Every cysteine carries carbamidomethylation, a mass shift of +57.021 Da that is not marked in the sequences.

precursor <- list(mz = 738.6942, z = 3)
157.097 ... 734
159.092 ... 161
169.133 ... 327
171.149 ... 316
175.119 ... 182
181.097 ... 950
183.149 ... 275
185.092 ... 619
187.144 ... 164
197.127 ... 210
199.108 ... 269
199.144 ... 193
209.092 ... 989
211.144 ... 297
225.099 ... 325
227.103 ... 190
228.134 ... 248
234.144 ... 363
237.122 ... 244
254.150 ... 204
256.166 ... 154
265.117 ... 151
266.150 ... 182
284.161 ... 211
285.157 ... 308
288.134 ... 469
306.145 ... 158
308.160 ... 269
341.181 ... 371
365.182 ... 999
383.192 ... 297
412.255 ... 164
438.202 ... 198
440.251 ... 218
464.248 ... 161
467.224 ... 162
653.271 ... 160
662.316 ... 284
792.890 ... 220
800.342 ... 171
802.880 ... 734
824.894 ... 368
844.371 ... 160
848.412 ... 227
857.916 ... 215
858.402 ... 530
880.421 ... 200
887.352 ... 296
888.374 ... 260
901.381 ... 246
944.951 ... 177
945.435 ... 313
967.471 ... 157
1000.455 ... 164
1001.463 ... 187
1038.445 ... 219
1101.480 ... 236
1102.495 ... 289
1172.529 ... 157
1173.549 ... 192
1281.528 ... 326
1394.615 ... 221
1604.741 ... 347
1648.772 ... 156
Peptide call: [+42.0106]-SPVGVQPILNEHTFCAGMSK
Certainty: 0.80
Other possibilities: other (0.20)
Observed mass: 2213.061 Da
Explained peaks:
199.108  a(2)
209.092  b(2)-H2O
227.103  b(2)
234.144  y(2)
254.150  internal PVG
256.166  internal VGV
285.157  internal GVQ
308.160  b(3)-H2O
365.182  y(3)
383.192  b(4)
464.248  b(5)-H2O
653.271  y(6)
800.342  y(7)
802.880  y(14)++
858.402  y(15)-NH3++
901.381  y(8)
944.951  y(17)++
1038.445  y(9)
1281.528  y(11)
1394.615  y(12)
1604.741  y(14)

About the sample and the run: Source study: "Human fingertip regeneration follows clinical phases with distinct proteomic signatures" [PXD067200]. Material from Homo sapiens was analysed. Conditions of this sample: material: wound fluid; clinical group: fingertip amputation wound; treatment: silicone finger cap. The protease used was trypsin. Spectra from Q Exactive HF.